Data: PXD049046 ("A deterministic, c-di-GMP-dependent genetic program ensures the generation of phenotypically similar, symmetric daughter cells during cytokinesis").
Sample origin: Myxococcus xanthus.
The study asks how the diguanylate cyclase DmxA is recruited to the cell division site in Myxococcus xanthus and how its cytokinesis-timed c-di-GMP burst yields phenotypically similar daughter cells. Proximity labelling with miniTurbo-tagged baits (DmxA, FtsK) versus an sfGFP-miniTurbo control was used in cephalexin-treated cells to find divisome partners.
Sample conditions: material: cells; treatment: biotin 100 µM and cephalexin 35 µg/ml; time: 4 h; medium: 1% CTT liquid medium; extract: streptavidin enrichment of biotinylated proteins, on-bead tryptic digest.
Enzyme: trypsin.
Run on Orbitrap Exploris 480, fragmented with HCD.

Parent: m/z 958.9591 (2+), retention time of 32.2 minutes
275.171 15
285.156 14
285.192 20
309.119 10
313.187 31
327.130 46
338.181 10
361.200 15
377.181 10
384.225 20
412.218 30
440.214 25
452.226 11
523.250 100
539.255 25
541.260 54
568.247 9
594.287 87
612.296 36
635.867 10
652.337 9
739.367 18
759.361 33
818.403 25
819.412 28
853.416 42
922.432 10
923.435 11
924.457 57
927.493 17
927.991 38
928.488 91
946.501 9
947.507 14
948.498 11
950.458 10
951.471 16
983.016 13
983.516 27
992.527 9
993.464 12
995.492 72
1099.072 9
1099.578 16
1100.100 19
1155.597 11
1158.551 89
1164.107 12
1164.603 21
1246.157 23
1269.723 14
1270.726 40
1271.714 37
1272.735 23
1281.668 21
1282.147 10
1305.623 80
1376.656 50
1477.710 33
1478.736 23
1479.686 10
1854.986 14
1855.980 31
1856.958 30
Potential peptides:
  (pyro)-QGTGLTAFYAANSLSNYR, 0.99
Elemental formula: C85H125N23O28
Calculated mass: 1915.9064 Da
Error: -1.5 ppm
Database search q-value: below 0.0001
Neutral mass: 1915.904 Da
Order taken from the database: Q1-G4, Y17-R18
Fragment assignments:
y2: 338.181
y3: 452.226
y4: 539.255
y5: 652.337
y6: 739.367
y7: 853.416
y8: 924.457
y9: 995.492
y10: 1158.551
y11: 1305.623
y12: 1376.656
y13: 1477.710
b4: 327.130
b5: 440.214
b6: 541.260
b7: 612.296
b8: 759.361
b9: 922.432
b10: 993.464
b4-H2O: 309.119
b6-H2O: 523.250
b7-H2O: 594.287
a5: 412.218
precursor-NH3^2: 950.458
b9 13C: 923.435
Probably co-isolated: AAAVAYETLQPDDGSLPLLKPMSEVAGK (3+, m/z 957.83): y3 275.171, b4 313.187, b5 384.225, y8 818.403, y9 946.501, y12 1269.723